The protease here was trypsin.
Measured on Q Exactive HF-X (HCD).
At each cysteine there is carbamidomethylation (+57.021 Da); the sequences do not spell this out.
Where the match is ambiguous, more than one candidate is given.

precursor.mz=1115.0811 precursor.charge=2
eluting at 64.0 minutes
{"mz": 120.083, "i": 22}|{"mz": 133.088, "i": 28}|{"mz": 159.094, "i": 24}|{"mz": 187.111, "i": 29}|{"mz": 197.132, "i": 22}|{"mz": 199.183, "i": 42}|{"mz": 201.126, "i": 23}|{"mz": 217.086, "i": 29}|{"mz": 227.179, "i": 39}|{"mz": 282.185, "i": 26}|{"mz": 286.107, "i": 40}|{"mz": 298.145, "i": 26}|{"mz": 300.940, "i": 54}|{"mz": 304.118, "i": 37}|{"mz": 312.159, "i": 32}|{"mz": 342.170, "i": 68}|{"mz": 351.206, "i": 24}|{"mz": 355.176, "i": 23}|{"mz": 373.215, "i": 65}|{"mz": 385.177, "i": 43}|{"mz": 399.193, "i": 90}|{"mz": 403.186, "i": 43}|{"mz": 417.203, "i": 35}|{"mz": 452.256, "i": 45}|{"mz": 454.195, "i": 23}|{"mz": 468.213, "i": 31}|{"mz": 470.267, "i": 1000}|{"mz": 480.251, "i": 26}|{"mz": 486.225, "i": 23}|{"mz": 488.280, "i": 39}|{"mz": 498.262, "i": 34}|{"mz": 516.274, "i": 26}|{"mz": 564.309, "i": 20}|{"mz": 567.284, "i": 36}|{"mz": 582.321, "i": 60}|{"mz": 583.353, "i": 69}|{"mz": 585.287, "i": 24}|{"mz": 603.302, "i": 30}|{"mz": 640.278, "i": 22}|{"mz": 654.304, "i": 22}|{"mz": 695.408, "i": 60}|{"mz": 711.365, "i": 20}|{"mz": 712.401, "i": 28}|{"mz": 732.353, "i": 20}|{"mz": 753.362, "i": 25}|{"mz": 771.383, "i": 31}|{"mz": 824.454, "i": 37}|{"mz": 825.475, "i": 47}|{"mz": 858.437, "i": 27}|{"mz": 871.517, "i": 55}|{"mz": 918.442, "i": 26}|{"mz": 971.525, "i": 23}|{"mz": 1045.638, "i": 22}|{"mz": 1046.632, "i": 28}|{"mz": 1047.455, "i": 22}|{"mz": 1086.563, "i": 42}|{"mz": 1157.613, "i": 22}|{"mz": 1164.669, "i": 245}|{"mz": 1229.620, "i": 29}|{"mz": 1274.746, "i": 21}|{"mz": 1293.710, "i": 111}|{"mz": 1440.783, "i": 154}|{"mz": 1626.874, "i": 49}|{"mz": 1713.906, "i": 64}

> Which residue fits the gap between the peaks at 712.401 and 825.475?
The two peaks differ by 113.074; this matches leucine or isoleucine (L/I), residue mass 113.084.

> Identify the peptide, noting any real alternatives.
VSESLSWFEPEILEIPPEK
Assignment confidence: 0.99

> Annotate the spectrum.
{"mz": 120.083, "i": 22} [F immonium]|{"mz": 133.088, "i": 28} [none]|{"mz": 159.094, "i": 24} [W immonium]|{"mz": 187.111, "i": 29} [b2]|{"mz": 197.132, "i": 22} [none]|{"mz": 199.183, "i": 42} [internal IL-CO]|{"mz": 201.126, "i": 23} [internal SL]|{"mz": 217.086, "i": 29} [internal SE]|{"mz": 227.179, "i": 39} [internal IL]|{"mz": 282.185, "i": 26} [none]|{"mz": 286.107, "i": 40} [internal SES-H2O]|{"mz": 298.145, "i": 26} [b3-H2O]|{"mz": 300.940, "i": 54} [none]|{"mz": 304.118, "i": 37} [internal SES]|{"mz": 312.159, "i": 32} [none]|{"mz": 342.170, "i": 68} [none]|{"mz": 351.206, "i": 24} [none]|{"mz": 355.176, "i": 23} [none]|{"mz": 373.215, "i": 65} [y3]|{"mz": 385.177, "i": 43} [b4-H2O]|{"mz": 399.193, "i": 90} [none]|{"mz": 403.186, "i": 43} [b4]|{"mz": 417.203, "i": 35} [internal SESL]|{"mz": 452.256, "i": 45} [y4-H2O]|{"mz": 454.195, "i": 23} [none]|{"mz": 468.213, "i": 31} [none]|{"mz": 470.267, "i": 1000} [y4]|{"mz": 480.251, "i": 26} [none]|{"mz": 486.225, "i": 23} [none]|{"mz": 488.280, "i": 39} [a5]|{"mz": 498.262, "i": 34} [b5-H2O]|{"mz": 516.274, "i": 26} [b5]|{"mz": 564.309, "i": 20} [none]|{"mz": 567.284, "i": 36} [none]|{"mz": 582.321, "i": 60} [internal PEILE]|{"mz": 583.353, "i": 69} [y5]|{"mz": 585.287, "i": 24} [none]|{"mz": 603.302, "i": 30} [b6]|{"mz": 640.278, "i": 22} [none]|{"mz": 654.304, "i": 22} [none]|{"mz": 695.408, "i": 60} [internal PEILEI]|{"mz": 711.365, "i": 20} [none]|{"mz": 712.401, "i": 28} [y6]|{"mz": 732.353, "i": 20} [none]|{"mz": 753.362, "i": 25} [none]|{"mz": 771.383, "i": 31} [b7-H2O]|{"mz": 824.454, "i": 37} [none]|{"mz": 825.475, "i": 47} [y7]|{"mz": 858.437, "i": 27} [none]|{"mz": 871.517, "i": 55} [none]|{"mz": 918.442, "i": 26} [b8-H2O]|{"mz": 971.525, "i": 23} [none]|{"mz": 1045.638, "i": 22} [none]|{"mz": 1046.632, "i": 28} [none]|{"mz": 1047.455, "i": 22} [none]|{"mz": 1086.563, "i": 42} [none]|{"mz": 1157.613, "i": 22} [none]|{"mz": 1164.669, "i": 245} [y10]|{"mz": 1229.620, "i": 29} [none]|{"mz": 1274.746, "i": 21} [none]|{"mz": 1293.710, "i": 111} [y11]|{"mz": 1440.783, "i": 154} [y12]|{"mz": 1626.874, "i": 49} [y13]|{"mz": 1713.906, "i": 64} [y14]

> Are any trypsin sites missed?
No site was missed.

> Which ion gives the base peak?
The identity of the m/z 470.267 peak is y4: the last 4 residues (PPEK), charge 1+.